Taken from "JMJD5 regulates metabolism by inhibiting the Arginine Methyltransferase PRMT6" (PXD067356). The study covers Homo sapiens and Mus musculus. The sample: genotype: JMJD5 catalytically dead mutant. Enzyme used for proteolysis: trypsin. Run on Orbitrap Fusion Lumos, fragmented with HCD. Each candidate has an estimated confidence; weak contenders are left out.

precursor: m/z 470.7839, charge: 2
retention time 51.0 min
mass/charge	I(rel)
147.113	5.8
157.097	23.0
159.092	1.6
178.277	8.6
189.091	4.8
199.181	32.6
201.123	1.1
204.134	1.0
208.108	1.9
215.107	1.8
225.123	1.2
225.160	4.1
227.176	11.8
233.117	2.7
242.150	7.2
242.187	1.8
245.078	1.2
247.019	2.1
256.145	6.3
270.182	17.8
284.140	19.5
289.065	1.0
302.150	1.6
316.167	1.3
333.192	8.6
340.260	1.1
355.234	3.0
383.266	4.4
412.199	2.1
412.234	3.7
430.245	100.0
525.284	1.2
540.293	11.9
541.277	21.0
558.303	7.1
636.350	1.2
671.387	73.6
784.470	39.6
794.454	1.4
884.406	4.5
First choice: (carb)-LILQPWK
Reliability: 90%
Molecular formula: C46H73N11O10
Monoisotopic mass: 939.5542 Da
Mass error: -1.0 ppm
Bond coverage: 6 of 6
Precursor neutral mass: 939.553 Da
Stretches of unproven order: none
Peak assignments: y1 = 147.113; y2 = 333.192; y3 = 430.245; y4 = 558.303; y5 = 671.387; y6 = 784.470; b1 = 157.097; b2 = 270.182; b3 = 383.266; b6 = 794.454; y2-NH3 = 316.167; y3-H2O = 412.234; y4-H2O = 540.293; y4-NH3 = 541.277; a2 = 242.187; int IL-CO = 199.181; int IL = 227.176; int LQ = 242.150; int PW-CO = 256.145; int PW = 284.140; int ILQ = 355.234; int QPW = 412.199; int LQPW = 525.284; immonium W = 159.092